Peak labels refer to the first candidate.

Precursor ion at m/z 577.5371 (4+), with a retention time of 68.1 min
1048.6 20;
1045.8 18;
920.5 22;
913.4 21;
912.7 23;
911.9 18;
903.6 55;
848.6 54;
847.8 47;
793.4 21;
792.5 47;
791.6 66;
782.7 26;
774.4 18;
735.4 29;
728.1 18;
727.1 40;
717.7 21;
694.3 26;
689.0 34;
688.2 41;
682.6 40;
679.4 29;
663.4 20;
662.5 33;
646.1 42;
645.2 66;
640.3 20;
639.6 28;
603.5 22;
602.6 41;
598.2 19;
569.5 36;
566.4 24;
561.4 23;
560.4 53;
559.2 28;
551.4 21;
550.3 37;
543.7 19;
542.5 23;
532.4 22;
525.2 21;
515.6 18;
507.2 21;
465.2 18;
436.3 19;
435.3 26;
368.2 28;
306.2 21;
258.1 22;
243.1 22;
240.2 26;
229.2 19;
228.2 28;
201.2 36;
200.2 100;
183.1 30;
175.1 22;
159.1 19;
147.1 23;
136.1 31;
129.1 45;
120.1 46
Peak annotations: {"y1 +R": 175.1, "y2 +M": 306.2, "y3 +E": 435.3, "y4 +D": 550.3, "y5 +E": 679.4, "y7 +QL": 920.5, "y8 +K": 1048.6, "y10 2+ +FK": 662.5, "y11 2+ +E": 727.1, "y12 2+ +E": 791.6, "y13 2+ +L": 847.8, "y14 2+ +Q": 911.9, "b2 +NL": 228.2, "b9 2+": 566.4, "y4-H2O": 532.4, "y6-H2O": 774.4, "a2": 200.2, "y16 3+ or b11 2+": 694.3, "F immonium": 120.1}
Top hit: NLEQQLEEFKKQLEDEMR - 99%
PTMs: none; Elemental formula: C98H159N27O35S; Precursor error: -0.9 ppm; Intensity explained: 33%

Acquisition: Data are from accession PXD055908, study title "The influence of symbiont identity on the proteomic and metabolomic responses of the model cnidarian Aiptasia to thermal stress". Sample origin: Exaiptasia diaphana. Sample details: material: host tissue fraction (symbionts removed). Digestion enzyme: trypsin. Instrument: Orbitrap Fusion Lumos (fragmentation by HCD). Fragment tolerance: 0.5 m/z.